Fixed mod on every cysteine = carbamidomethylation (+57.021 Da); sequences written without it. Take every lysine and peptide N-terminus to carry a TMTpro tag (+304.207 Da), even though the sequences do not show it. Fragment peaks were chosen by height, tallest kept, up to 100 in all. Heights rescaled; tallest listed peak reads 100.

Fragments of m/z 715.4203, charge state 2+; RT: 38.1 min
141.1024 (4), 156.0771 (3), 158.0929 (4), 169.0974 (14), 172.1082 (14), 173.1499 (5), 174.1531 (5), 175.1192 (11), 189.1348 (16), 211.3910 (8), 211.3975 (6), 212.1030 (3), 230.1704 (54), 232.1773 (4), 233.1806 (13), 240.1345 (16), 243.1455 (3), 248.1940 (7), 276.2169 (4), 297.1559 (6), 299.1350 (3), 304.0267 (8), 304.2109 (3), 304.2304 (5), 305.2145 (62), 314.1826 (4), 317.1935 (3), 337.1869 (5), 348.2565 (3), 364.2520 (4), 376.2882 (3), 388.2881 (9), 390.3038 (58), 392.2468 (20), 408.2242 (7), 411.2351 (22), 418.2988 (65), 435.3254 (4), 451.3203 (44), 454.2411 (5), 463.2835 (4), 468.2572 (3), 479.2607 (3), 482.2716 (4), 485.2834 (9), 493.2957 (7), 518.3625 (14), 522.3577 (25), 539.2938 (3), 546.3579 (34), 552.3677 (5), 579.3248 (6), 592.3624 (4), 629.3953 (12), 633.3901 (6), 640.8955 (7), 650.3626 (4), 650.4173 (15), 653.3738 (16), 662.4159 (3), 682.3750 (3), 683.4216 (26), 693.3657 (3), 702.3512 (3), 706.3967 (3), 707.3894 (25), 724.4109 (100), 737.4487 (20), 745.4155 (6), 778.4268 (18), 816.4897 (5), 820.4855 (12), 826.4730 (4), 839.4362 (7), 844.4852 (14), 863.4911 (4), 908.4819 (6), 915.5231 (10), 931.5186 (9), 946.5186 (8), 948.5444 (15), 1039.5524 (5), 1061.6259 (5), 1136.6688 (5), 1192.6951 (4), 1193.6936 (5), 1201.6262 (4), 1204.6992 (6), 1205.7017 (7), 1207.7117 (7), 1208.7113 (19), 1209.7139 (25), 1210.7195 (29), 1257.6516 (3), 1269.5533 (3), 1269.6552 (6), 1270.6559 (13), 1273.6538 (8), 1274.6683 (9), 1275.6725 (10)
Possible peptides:
* IQM[Oxidation]SQAK | 0.99
Mods: oxidation on M3; Formula: C49[13C]14H110N12[15N]4O18S; Monoisotopic mass: 1428.8256 Da; Explained intensity: 37%; Bonds covered: 6 of 6; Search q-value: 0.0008; Precursor neutral mass: 1428.826 Da; Residues whose order the peaks leave open: none
Labelled peaks:
ion	m/z
cleaved tag	305.2145
a1	390.3038
b1	418.2988
y1	451.3203
a2	518.3625
y2	522.3577
b2	546.3579
b3-CH4SO	629.3953
y3-NH3	633.3901
y3	650.4173
prec-CH4SO(2+)	683.4216
y4	737.4487
y5-CH4SO	820.4855
b5-CH4SO	844.4852
b5	908.4819
b6-CH4SO	915.5231
y6-CH4SO	948.5444

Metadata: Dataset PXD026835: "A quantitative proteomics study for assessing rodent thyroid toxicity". Organism of origin: Rattus norvegicus. Recorded for this sample: strain: Wistar (RjHan:WI), male; material: liver; fraction: 1. The proteins had been digested by trypsin. Mass spectrometer Q Exactive HF, fragmentation HCD.